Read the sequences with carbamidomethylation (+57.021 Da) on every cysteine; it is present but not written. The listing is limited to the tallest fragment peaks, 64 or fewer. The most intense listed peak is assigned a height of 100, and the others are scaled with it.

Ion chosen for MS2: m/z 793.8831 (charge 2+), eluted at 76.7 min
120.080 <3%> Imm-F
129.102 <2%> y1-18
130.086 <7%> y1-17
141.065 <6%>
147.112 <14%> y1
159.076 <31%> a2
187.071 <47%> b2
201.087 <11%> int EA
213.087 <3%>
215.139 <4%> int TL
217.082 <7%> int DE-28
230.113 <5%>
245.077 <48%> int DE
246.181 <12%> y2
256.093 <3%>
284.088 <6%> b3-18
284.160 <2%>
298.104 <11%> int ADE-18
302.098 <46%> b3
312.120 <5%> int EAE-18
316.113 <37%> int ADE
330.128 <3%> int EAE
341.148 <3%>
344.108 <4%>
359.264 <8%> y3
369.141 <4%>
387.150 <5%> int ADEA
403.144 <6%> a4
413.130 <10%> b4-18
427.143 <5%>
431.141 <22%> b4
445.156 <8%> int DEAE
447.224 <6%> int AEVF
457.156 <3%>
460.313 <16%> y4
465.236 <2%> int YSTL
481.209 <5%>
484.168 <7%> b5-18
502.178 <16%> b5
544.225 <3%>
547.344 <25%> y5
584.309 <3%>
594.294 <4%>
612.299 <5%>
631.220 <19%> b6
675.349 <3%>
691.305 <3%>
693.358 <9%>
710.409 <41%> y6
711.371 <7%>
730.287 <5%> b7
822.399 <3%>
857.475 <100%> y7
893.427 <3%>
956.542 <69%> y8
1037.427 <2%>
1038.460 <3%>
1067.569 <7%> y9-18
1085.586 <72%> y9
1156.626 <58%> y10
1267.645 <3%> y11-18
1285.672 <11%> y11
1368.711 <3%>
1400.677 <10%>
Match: DADEAEVFYSTLVK [99%]
Molecular formula: C71H107N15O26
Monoisotopic mass: 1585.7512 Da
Matched intensity: 89%
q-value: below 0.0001
From protein: Uncharacterized protein (SMACR_08951, A0A8S8ZRW8)
Location: 26-39
Neutral mass: 1585.752 Da
Residues the ladder does not order: D1-A2

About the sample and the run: Organism(s): Sordaria macrospora. Sample conditions: strain: R19027 (wild type); genotype: wild type; genome: PRJNA391581; material: mycelium; time: 7 days; medium: BMM liquid medium; method: trypsin digestion, pH 8. Protease for the digest: trypsin.